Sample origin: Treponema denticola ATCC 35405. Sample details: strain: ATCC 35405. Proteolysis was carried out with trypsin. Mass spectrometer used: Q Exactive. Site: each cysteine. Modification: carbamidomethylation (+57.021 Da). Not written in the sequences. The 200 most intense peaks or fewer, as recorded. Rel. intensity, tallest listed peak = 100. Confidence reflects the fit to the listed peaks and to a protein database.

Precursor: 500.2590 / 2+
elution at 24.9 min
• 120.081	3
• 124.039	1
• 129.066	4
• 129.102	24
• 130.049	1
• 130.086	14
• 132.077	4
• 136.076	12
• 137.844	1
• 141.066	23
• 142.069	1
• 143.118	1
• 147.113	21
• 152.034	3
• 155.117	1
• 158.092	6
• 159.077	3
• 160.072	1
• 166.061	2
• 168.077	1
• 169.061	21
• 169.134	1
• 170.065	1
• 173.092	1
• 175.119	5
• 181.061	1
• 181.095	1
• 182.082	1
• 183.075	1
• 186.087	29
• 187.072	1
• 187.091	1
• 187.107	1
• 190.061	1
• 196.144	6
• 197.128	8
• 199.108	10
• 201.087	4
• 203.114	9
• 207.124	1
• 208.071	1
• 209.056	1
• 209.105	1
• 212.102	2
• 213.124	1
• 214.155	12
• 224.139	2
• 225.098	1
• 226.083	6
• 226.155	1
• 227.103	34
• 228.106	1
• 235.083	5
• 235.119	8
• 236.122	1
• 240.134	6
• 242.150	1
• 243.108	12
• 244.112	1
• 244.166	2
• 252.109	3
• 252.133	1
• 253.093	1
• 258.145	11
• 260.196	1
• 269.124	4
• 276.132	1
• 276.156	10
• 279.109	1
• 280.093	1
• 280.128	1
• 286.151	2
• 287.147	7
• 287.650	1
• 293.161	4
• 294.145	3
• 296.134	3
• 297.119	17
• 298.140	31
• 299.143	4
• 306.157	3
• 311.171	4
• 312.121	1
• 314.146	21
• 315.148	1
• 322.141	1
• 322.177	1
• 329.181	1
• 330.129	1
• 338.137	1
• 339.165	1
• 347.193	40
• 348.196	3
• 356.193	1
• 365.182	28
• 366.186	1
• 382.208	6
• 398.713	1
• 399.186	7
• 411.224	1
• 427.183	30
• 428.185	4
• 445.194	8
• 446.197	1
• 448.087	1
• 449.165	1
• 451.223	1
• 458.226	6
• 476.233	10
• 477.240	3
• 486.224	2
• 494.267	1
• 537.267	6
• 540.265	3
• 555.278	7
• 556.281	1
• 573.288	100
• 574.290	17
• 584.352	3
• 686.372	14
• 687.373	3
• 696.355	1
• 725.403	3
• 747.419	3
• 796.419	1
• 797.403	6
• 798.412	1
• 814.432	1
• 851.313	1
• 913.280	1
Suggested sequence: ANQIPEAEK (near certain)
Modifications: none
Calculated monoisotopic mass: 998.5033 Da
Matched intensity: 71%
Bond coverage: 7 of 8
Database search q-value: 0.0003
Taxon: Treponema denticola
Peak annotations:
ion	m/z
y5	573.288
y3	347.193
int. PE	227.103
int. PEA	298.140
int. PEAE	427.183
b2	186.087
y1-18	129.102
y1	147.113
b3	314.146
b2-17	169.061
b3-17	297.119
y5 iso1	574.290
y6	686.372
y1-17	130.086
int. QI-28	214.155
int. NQ	243.108
y2-18	258.145
int. PE-28	199.108
y4	476.233
y2	276.156
y5-18	555.278
y5(2+)	287.147
a2	158.092
y4-18	458.226
y7-17	797.403
int. PEA iso1	299.143
int. EA	201.087
int. PEAE iso1	428.185
y6 iso1	687.373
b3-18	296.134
y4 iso1	477.240
y3 iso1	348.196
a3	286.151
y7-18(2+)	398.713
int. QI	242.150
b3 iso1	315.148
y3-18	329.181
int. NQI	356.193
y7	814.432
int. NQ iso1	244.112
int. EA-28	173.092
y7-18	796.419
b2 iso1	187.091
int. EAE	330.129
int. EA-18	183.075
int. IPEA	411.224
y7-17 iso1	798.412
y5-18 iso1	556.281
y5(2+) iso1	287.650
b2-18	168.077
int. PE iso1	228.106
int. EAE-18	312.121
b2-17 iso1	170.065
int. PEA-18	280.128